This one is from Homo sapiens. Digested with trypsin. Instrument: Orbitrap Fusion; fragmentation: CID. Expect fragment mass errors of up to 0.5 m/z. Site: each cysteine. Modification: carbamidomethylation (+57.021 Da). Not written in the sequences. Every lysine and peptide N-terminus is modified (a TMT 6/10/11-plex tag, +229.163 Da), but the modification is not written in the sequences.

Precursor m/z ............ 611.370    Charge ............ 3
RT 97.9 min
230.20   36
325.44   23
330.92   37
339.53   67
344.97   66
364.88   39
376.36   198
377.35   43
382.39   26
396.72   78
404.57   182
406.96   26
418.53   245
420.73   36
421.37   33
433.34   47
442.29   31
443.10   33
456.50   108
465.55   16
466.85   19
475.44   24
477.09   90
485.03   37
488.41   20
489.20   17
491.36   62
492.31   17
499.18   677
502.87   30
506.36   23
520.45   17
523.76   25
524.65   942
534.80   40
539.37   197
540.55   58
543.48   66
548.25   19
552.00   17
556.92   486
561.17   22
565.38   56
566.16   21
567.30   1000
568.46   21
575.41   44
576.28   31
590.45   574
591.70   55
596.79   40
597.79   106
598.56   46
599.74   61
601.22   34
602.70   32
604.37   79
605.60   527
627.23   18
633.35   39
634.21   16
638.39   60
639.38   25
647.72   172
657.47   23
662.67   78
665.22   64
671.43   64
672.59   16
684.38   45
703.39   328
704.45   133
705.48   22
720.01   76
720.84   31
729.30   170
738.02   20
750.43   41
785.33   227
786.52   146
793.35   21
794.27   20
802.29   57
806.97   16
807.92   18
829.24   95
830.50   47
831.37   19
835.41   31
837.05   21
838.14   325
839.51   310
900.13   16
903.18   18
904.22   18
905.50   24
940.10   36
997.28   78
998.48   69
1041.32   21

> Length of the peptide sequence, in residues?
Number of residues: 9.

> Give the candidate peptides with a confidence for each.
KTFPDFVYK
Confidence: 99%

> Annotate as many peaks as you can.
376.36 y1 +K | 539.37 y2 +Y | 638.39 y3 +V | 785.33 y4 +F | 499.18 y6++ +PD | 835.41 b3 +KTF | 418.53 b3++ | 524.65 b5++ +PD | 597.79 b6++ +F | 647.72 b7++ +V | 729.30 b8++ +Y | 605.60 prec-H2O+++ | 377.35 y1 isotope | 540.55 y2 isotope | 639.38 y3 isotope | 786.52 y4 isotope

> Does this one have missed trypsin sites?
1 in total, after K1.

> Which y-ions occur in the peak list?
y1, y2, y3, y4 and y6.

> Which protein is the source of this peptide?
Dihydropyrimidinase-related protein 4 (DPYSL4, O14531), residues 472 to 480.

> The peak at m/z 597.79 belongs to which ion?
At m/z 597.79: b6++, corresponding to the first 6 residues (KTFPDF), charge 2+.